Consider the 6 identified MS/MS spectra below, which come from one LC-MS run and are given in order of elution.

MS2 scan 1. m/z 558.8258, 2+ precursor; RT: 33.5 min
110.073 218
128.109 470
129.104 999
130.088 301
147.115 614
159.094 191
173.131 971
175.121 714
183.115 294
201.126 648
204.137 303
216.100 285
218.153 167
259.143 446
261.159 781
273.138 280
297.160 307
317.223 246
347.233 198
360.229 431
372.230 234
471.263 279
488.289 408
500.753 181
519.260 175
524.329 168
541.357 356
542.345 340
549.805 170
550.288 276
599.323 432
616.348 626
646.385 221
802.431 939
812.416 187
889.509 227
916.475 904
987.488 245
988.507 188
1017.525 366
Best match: AGVDKLADTVK (probable)
Monoisotopic mass: 1115.6186 Da; Error: +16.5 ppm; Measured neutral mass: 1115.637 Da
Peak annotations:
mz,ion
147.115,y1
347.233,y3
646.385,y6
889.509,y8
471.263,b5
129.104,y1-H2O
130.088,y1-NH3
Looks chimeric with: VTNWQQVGGK/2 at m/z 558.80, with b2 201.126, y2 204.137, y3 261.159, y4 360.229, y5 488.289, y6 616.348, y7 802.431, y8 916.475, y9 1017.525

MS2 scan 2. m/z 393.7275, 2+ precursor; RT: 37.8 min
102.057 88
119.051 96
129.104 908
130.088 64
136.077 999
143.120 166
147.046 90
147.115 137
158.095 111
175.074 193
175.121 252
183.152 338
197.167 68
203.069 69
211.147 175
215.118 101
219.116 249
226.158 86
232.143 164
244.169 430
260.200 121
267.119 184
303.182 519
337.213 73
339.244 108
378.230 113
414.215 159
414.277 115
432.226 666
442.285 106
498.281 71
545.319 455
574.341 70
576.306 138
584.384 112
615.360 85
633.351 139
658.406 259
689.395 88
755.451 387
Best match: DSGIGIPK (probable)
Monoisotopic mass: 785.4283 Da; Error: +15.4 ppm; Measured neutral mass: 785.440 Da
Peak annotations:
mz,ion
147.115,y1
244.169,y2
414.277,y4
584.384,y6
203.069,b2
129.104,y1-H2O
130.088,y1-NH3
226.158,y2-H2O
339.244,y3-H2O
175.074,a2

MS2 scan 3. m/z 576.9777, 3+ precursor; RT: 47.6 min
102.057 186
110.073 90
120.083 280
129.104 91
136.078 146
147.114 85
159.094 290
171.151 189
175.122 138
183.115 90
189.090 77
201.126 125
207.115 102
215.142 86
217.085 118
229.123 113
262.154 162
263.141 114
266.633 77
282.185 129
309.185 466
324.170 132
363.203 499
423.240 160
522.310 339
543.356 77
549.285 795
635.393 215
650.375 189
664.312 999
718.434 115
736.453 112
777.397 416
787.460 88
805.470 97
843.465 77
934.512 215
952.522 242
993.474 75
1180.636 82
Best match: VVSHVITSELDWTSR (secure)
Monoisotopic mass: 1727.8842 Da; Error: +15.6 ppm; Measured neutral mass: 1727.911 Da
Peak annotations:
mz,ion
175.122,y1
262.154,y2
363.203,y3
549.285,y4
664.312,y5
777.397,y6
993.474,y8
423.240,b4
522.310,b5
635.393,b6
952.522,b9
1180.636,b11
266.633,y4-NH3++
718.434,b7-H2O
805.470,b8-H2O
934.512,b9-H2O
171.151,a2
189.090,int(TS)
201.126,int(LD-CO)
215.142,int(IT)
217.085,int(SE)
229.123,int(LD)
324.170,int(VSH)
102.057,E immonium
110.073,H immonium
159.094,W immonium

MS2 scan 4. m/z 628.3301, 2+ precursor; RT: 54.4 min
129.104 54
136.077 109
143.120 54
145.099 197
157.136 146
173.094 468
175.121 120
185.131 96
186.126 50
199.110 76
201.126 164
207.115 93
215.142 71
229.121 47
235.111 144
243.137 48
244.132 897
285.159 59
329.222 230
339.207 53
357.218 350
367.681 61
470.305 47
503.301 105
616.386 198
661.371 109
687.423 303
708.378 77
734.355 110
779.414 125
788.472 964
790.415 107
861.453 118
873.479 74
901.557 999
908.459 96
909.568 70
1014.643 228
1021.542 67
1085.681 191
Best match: YALEAFSDALR (probable)
Monoisotopic mass: 1254.6245 Da; Error: +16.9 ppm; Measured neutral mass: 1254.646 Da
Peak annotations:
mz,ion
175.121,y1
708.378,y6
779.414,y7
908.459,y8
1021.542,y9
235.111,b2
207.115,a2
136.077,Y immonium

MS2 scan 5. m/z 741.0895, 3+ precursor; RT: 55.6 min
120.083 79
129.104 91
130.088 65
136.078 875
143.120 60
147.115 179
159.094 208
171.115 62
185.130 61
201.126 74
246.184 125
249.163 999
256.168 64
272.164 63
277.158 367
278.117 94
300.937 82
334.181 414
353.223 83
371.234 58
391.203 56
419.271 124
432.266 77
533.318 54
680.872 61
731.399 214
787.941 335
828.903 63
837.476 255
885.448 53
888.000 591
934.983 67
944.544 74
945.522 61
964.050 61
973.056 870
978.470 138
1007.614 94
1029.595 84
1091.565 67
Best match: YLGLTVITTASRPESVTWVK (secure)
Monoisotopic mass: 2220.2154 Da; Error: +14.1 ppm; Measured neutral mass: 2220.247 Da
Peak annotations:
mz,ion
147.115,y1
246.184,y2
432.266,y3
533.318,y4
945.522,y8
680.872,y12++
731.399,y13++
787.941,y14++
837.476,y15++
888.000,y16++
944.544,y17++
973.056,y18++
1029.595,y19++
277.158,b2
334.181,b3
129.104,y1-H2O
130.088,y1-NH3
964.050,y18-H2O++
249.163,a2
143.120,int(LG-CO)
171.115,int(LG)
201.126,int(TV)
272.164,int(GLT)
371.234,int(GLTV)
136.078,Y immonium
159.094,W immonium

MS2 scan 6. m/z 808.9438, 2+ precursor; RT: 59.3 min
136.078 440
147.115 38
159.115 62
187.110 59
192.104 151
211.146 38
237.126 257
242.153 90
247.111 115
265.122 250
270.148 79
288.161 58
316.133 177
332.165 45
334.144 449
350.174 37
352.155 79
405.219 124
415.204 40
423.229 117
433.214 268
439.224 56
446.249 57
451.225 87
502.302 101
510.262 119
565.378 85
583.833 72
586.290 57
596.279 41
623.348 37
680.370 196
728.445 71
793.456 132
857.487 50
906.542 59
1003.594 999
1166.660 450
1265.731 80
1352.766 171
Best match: YTSVYPLLGLAYEK (secure)
Monoisotopic mass: 1615.8498 Da; Error: +14.4 ppm; Measured neutral mass: 1615.873 Da
Peak annotations:
mz,ion
147.115,y1
439.224,y3
510.262,y4
623.348,y5
680.370,y6
793.456,y7
906.542,y8
1003.594,y9
502.302,y9++
1166.660,y10
583.833,y10++
1265.731,y11
1352.766,y12
265.122,b2
352.155,b3
451.225,b4
247.111,b2-H2O
334.144,b3-H2O
433.214,b4-H2O
596.279,b5-H2O
237.126,a2
423.229,a4
159.115,int(SV-CO)
187.110,int(SV)
211.146,int(PL)
242.153,int(GLA)
270.148,int(TSV-H2O)
288.161,int(TSV)
332.165,int(SVY-H2O)
350.174,int(SVY)
405.219,int(GLAY)
565.378,int(PLLGLA)
136.078,Y immonium

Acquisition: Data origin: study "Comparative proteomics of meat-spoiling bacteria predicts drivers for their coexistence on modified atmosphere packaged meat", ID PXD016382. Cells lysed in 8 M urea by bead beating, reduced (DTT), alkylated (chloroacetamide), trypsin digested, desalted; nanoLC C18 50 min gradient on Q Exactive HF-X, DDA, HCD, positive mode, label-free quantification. Conditions of this sample: material: bacterial cells; medium: meat simulation medium; time: exponential growth phase. The proteins underwent trypsin digestion. Tandem mass spectra were obtained on Q Exactive HF-X by means of HCD fragmentation.